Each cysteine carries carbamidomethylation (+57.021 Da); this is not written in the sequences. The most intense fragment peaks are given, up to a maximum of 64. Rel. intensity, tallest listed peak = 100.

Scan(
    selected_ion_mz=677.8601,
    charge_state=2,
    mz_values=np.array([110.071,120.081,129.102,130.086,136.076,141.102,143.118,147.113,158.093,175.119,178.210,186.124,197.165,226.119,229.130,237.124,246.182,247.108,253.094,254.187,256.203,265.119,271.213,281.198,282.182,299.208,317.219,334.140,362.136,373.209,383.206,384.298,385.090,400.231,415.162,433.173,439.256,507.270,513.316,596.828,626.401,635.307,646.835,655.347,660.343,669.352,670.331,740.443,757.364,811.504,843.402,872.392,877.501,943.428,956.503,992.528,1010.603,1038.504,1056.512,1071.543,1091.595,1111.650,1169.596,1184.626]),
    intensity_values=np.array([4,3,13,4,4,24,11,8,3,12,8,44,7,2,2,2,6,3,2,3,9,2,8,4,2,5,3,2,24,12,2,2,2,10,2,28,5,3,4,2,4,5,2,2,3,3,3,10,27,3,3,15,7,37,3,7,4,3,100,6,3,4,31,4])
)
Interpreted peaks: nothing assigned
Interpretation: unassigned
Observed mass: 1353.706 Da

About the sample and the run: Sample species: Borreliella burgdorferi. Sample conditions: run type: fraction series; strain: B31-5A4; extract: total proteome, high pH reversed-phase fractionation; fraction: fraction 5.